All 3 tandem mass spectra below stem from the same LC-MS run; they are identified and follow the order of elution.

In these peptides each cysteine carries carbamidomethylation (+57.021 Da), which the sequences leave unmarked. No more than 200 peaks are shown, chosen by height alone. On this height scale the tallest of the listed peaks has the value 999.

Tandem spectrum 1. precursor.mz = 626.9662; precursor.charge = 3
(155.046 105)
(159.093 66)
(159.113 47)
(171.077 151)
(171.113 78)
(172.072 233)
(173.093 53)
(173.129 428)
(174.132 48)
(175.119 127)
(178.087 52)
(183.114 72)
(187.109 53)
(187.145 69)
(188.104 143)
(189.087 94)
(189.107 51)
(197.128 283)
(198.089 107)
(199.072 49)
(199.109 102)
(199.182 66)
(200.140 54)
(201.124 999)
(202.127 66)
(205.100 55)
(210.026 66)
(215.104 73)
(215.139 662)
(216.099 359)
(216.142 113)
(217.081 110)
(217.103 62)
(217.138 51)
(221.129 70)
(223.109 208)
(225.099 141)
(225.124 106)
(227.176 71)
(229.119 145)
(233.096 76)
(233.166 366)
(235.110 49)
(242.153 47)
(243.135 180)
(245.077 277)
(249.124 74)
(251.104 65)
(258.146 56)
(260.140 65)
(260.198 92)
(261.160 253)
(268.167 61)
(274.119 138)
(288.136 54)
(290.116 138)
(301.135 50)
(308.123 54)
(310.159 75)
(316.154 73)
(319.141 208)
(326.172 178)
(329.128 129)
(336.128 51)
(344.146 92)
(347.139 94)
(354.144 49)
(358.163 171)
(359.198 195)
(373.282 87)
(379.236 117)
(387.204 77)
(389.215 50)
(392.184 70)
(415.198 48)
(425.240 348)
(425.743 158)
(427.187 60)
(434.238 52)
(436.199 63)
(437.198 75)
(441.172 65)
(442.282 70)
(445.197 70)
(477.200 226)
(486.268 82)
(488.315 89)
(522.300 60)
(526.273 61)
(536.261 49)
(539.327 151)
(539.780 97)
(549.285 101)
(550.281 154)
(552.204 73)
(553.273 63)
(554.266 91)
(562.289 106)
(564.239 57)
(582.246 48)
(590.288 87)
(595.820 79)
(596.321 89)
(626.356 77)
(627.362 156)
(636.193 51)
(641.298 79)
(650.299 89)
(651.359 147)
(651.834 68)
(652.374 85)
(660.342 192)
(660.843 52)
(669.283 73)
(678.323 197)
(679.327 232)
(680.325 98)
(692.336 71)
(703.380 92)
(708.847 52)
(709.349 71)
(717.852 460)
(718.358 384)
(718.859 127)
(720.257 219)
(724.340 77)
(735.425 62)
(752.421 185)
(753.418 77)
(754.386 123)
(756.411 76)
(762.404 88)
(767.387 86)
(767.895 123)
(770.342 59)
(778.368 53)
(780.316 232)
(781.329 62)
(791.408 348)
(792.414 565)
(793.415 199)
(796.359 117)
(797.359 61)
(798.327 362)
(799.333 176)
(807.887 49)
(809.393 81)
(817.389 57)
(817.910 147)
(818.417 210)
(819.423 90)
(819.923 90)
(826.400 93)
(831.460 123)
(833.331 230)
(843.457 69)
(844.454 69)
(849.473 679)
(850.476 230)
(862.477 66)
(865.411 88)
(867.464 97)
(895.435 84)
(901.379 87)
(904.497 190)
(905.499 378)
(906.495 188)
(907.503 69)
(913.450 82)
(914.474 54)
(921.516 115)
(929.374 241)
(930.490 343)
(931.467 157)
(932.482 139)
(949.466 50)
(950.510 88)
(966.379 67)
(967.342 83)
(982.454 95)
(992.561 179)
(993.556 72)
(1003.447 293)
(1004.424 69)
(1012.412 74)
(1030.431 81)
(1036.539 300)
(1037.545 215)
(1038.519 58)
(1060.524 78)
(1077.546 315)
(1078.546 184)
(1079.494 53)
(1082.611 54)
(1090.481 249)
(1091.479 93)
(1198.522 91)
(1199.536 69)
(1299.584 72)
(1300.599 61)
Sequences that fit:
#1 DLESHSEMTPTYDLLK (confident)
Annotation: 201.124 is a2 | 849.473 is y7 | 717.852 is y12++ | 718.358 is y12++ isotope | 798.327 is b7 | 425.240 is y7++ | 929.374 is b8 | 780.316 is b7-H2O | 850.476 is y7 isotope | 477.200 is internal PTYD | 752.421 is y6 | 799.333 is b7 isotope | 358.163 is b3 | 425.743 is y7++ isotope | 229.119 is b2 | 718.859 is y12++ 2nd isotope | 831.460 is y7-H2O | 260.198 is y2 | 488.315 is y4 | 373.282 is y3 | 901.379 is a8 | 590.288 is internal PTYDL | 753.418 is y6 isotope | 1012.412 is b9-H2O | 669.283 is b6 | 709.349 is y12-H2O++ isotope | 445.197 is b4 | 392.184 is internal YDL | 187.145 is y3++ | 202.127 is a2 isotope | 441.172 is internal ESHS | 427.187 is b4-H2O | 564.239 is b10++ | 708.847 is y12-H2O++ | 336.128 is internal ESH-H2O | 354.144 is internal ESH
Further peaks fit a co-eluting peptide: NTMILEICTR/2 at m/z 625.82, with 175.119 is y1 | 216.099 is b2 | 347.139 is b3 | 436.199 is y3 | 549.285 is y4 | 678.323 is y5 | 791.408 is y6 | 904.497 is y7

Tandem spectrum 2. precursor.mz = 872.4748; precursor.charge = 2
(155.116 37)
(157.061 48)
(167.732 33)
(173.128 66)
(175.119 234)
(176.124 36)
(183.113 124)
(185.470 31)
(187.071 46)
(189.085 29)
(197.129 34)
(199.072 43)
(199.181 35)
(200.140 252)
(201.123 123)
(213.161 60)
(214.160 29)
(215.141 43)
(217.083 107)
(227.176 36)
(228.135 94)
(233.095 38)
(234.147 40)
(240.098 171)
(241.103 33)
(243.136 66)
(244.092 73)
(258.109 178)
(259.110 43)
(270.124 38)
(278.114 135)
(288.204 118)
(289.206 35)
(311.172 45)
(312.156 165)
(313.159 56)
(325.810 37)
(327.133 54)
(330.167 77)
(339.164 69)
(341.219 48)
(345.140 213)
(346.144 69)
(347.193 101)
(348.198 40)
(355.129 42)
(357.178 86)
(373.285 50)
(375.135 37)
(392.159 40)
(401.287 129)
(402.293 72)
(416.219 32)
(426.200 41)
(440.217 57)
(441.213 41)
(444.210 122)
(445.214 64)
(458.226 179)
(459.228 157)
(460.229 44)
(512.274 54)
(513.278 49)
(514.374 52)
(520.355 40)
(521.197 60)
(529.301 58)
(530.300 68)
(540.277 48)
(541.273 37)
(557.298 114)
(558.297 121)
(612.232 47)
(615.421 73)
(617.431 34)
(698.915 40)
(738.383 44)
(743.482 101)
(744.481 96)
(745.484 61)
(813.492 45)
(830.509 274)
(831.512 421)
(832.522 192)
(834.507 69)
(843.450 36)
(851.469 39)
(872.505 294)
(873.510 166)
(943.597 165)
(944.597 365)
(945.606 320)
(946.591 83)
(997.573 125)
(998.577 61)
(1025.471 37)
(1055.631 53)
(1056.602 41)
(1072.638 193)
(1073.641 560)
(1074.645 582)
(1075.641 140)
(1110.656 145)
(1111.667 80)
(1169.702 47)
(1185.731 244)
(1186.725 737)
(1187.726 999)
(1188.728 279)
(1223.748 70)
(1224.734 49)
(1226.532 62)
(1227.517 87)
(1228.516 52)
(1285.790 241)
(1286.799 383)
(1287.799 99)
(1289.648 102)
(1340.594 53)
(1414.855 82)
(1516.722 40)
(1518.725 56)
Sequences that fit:
#1 YNNEIIYSNLFIIK (fairly confident)
Annotation: 1110.656 is y9 | 278.114 is b2 | 997.573 is y8 | 1111.667 is y9 isotope | 1223.748 is y10 | 834.507 is y7 | 998.577 is y8 isotope | 521.197 is b4 | 373.285 is y3 | 392.159 is b3 | 520.355 is y4 | 375.135 is b3-NH3
Further peaks fit a co-eluting peptide: LSEQVLELSQTILIR/2 at m/z 871.51, with 175.119 is y1 | 201.123 is b2 | 288.204 is y2 | 330.167 is b3 | 401.287 is y3 | 458.226 is b4 | 514.374 is y4 | 557.298 is b5 | 615.421 is y5 | 743.482 is y6 | 830.509 is y7 | 943.597 is y8 | 1072.638 is y9 | 1185.731 is y10

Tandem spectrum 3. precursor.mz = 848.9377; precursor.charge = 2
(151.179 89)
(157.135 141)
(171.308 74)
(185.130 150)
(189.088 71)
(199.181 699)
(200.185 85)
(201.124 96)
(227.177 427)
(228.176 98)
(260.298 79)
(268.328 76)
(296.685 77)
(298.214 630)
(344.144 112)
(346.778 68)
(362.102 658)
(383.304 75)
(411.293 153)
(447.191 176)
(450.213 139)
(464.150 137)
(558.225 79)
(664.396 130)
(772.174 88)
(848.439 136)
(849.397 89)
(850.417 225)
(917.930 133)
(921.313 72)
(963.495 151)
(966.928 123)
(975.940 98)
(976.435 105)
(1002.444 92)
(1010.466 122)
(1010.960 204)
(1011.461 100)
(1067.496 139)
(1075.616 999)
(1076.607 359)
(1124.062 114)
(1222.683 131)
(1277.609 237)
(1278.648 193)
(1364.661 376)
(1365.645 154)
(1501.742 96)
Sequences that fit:
#1 MDDLFPNSIFSGLLK (fairly confident)
Annotation: 1075.616 is y10 | 362.102 is b3 | 1222.683 is y11 | 664.396 is y6 | 344.144 is internal DDL
Further peaks fit a co-eluting peptide: LIALLANGEFHSGEQLGETLGMSR/3 at m/z 848.44, with 227.177 is b2 | 298.214 is b3 | 411.293 is b4 | 450.213 is y4 | 963.495 is y9 | 1277.609 is y12

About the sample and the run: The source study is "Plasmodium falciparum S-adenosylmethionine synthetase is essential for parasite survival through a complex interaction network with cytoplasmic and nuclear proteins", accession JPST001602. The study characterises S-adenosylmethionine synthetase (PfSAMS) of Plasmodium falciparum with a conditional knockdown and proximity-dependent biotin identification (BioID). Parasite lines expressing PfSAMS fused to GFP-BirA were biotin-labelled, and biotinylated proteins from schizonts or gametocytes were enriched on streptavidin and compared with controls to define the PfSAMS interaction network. Sample details: organism: Plasmodium falciparum; strain: NF54; extract: streptavidin pull-down of biotinylated proteins; method: nanoLC-MS/MS Orbitrap Exploris 480 DDA positive mode. Proteolysis was carried out with trypsin. Precursor fragmentation: HCD.